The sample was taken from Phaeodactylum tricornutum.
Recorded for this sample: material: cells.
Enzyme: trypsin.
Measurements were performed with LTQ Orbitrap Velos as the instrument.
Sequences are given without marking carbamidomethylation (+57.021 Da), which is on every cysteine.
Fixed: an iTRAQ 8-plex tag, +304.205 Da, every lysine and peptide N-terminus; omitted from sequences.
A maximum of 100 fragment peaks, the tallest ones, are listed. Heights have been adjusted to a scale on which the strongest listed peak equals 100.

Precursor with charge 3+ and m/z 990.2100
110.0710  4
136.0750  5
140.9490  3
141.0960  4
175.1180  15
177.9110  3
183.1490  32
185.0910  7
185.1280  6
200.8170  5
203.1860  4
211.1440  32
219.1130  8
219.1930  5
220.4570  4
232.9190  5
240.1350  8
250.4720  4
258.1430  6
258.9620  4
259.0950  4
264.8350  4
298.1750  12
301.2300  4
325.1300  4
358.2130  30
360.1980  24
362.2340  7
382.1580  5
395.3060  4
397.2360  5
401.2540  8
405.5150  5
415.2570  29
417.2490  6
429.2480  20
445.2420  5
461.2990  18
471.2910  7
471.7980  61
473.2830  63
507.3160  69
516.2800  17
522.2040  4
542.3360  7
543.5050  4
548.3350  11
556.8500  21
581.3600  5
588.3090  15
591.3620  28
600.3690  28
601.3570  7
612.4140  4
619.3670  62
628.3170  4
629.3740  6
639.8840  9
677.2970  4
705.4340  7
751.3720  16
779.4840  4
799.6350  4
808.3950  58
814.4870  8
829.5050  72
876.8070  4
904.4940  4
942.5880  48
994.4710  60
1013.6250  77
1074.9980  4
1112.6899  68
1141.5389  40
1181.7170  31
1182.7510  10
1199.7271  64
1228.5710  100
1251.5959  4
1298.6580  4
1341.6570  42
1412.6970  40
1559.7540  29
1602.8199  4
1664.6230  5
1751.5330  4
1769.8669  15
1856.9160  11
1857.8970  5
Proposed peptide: GVSAPLLAVSPIFAISFWGYDIGQR
Probability correct: 99%
Mods: only the fixed ones
Molecular formula: C134[13C]7H214N33[15N]O36
Calculated monoisotopic mass: 2967.6165 Da
Precursor error: -2.8 ppm
Source protein: Uncharacterized protein (PTTT1_LOCUS48134, A0A8J9TD85)
Location: 34-58
Protein's organism: Phaeodactylum tricornutum
Precursor neutral mass: 2967.608 Da
Order not shown by the fragments: P5-L6, P11-I12, G23-Q24
Labelled peaks:
y10	1228.5710
b8	1013.6250
b6	829.5050
b9	1112.6899
b10	1199.7271
y4	473.2830
b4	619.3670
y8	994.4710
y7	808.3950
b7	942.5880
y11	1341.6570
y9	1141.5389
y12	1412.6970
internal PL-CO	183.1490
internal PL	211.1440
b10-H2O	1181.7170
internal PIF	358.2130
y13	1559.7540
y3	360.1980
internal PIFA	429.2480
b2	461.2990
y6	751.3720
y1	175.1180
y5	588.3090
internal SPI	298.1750
b3	548.3350
y16	1856.9160
internal VSA-H2O	240.1350
internal FA	219.1130
b4-H2O	601.3570
b1	362.2340
internal SP	185.0910
internal PIFAI	542.3360
internal VSA	258.1430
internal LA	185.1280
internal SPIF	445.2420
immonium Y	136.0750
internal PLLAVS	581.3600